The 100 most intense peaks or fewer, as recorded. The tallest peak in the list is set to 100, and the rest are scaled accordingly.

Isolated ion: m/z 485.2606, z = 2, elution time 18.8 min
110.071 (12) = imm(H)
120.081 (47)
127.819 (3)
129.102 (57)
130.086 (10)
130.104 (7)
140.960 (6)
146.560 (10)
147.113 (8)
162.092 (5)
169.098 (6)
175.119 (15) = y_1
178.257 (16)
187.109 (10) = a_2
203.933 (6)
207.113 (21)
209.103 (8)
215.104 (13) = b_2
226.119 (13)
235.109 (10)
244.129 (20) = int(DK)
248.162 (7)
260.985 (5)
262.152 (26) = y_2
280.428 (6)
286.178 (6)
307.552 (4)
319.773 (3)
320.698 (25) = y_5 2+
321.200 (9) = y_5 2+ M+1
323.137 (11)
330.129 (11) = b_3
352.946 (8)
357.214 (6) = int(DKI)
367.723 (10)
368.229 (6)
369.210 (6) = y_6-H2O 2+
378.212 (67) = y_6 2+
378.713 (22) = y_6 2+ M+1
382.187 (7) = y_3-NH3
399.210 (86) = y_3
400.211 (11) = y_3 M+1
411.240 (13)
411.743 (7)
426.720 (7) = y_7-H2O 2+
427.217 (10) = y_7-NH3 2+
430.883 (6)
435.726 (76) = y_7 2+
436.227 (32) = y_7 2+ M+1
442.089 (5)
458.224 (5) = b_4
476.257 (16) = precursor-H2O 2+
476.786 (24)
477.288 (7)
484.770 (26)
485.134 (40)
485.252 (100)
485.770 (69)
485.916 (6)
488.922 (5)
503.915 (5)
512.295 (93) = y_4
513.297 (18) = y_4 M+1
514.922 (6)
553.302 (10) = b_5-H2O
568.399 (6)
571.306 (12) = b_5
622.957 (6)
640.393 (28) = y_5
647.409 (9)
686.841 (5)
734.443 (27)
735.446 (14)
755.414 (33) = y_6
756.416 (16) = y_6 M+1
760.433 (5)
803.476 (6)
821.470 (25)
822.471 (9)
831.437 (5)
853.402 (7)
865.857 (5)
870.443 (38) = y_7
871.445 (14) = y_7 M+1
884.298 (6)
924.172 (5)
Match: VDDKIHSR
Match probability: 0.99
Modifications: none | Theoretical neutral mass: 968.5039 Da | Explained intensity: 50% | Bonds covered: 7 of 7 | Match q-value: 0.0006 | Protein: DNA-directed RNA polymerase II subunit RPB2 (POLR2B, P30876) | Location: 1055-1062 | Taxon: Homo sapiens | Neutral mass: 968.507 Da | Order not shown by the fragments: none

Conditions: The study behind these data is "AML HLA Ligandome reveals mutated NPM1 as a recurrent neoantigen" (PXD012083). Species: Homo sapiens. The sample: clinical group: acute myeloid leukemia; extract: HLA-bound peptides (immunoprecipitation). The samples were not digested with a protease. Precursors were fragmented using HCD.